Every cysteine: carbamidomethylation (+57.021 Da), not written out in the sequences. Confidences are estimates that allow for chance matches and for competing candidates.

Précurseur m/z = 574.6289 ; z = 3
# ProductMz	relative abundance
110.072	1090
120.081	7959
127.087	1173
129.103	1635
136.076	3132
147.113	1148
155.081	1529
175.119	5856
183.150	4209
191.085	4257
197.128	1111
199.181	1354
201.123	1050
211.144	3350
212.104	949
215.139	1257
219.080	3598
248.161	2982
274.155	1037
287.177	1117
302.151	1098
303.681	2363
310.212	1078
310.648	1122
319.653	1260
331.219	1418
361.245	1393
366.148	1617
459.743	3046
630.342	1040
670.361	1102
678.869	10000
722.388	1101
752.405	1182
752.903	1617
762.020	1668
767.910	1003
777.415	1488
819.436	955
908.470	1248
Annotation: 120.08 imm(F), 155.08 b2-CH4SO, 175.12 y1, 183.15 internal-PL-CO, 191.09 a2, 211.14 internal-PL, 219.08 b2, 287.18 y4++, 302.15 b3-CH4SO, 331.22 y2, 366.15 b3, 459.74 y7++, 630.34 y10++, 670.36 y5-H2O, 678.87 y11++, 752.41 y12++, 752.90 y12++ iso1
Putative IDs:
1) M[+15.9949]AFPLLDMVDLERR | 99%
Chemical formula: C75H124N20O22S2 | Precursor mass error: +0.5 ppm | Matched intensity: 62% | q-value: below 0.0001 | Source protein: Haloacid dehalogenase-like hydrolase domain-containing 5 (HDHD5, Q9BXW7) | Organism: Homo sapiens | Neutral mass: 1720.865 Da | Residues the ladder does not order: M1-A2, L5-D7, M8-D10, L11-E12

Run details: Sample details: material: SDS-PAGE gel band of immunoprecipitate; treatment: immunoprecipitation with monoclonal antibody; extract: antibody pull-down, in-gel digest. Enzyme: trypsin. Which fragmentation method? HCD.